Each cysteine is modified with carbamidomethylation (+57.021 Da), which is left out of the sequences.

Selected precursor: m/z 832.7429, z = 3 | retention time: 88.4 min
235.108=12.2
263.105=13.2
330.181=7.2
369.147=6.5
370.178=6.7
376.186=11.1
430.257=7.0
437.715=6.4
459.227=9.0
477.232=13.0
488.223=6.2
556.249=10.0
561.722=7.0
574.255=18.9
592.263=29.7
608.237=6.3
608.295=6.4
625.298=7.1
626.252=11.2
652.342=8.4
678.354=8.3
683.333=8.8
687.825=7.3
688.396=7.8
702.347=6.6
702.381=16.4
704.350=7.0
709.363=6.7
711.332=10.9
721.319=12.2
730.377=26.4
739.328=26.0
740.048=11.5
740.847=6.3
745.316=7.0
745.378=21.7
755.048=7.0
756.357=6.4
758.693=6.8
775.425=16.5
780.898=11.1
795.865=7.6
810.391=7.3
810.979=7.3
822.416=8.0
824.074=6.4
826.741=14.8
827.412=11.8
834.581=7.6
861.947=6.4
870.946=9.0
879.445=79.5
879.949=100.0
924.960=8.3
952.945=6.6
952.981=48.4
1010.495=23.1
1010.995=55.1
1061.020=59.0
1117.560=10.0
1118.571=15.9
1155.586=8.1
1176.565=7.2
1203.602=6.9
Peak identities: a2 235.11, b2 263.11, b3 376.19, b4-H2O 459.23, b4 477.23, b5-H2O 574.26, b5 592.26, a6 711.33, b6-H2O 721.32, b6 739.33, y19³⁺ 745.38, y14-NH3²⁺ 822.42, p-H2O³⁺ 826.74, y15-NH3²⁺ 870.95, y15²⁺ 879.45, y15²⁺ 13C 879.95, y16²⁺ 952.98, y17²⁺ 1010.50, y17²⁺ 13C 1011.00, y18²⁺ 1061.02, y19²⁺ 1117.56
Ranking:
- FDITDFPTTPISHYFHTLTDK (confidence 90%)
Molecular formula: C117H166N26O35 | Calculated monoisotopic mass: 2495.2009 Da | Precursor mass error: +2.4 ppm | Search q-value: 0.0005 | From protein: Protein-tyrosine-phosphatase (EDS130_LOCUS5602, A0A813TKY7) | Location: 75-95 | Observed mass: 2495.207 Da | Order not shown by the fragments: F1-D2, P7-K21

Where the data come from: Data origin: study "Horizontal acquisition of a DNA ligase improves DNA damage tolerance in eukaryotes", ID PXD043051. Derived from Adineta vaga. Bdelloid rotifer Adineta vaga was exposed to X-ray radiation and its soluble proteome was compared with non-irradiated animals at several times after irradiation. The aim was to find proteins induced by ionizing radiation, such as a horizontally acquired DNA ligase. Conditions of this sample: material: whole animal soluble protein extract. Proteins were digested with trypsin. Acquisition was done on timsTOF Pro.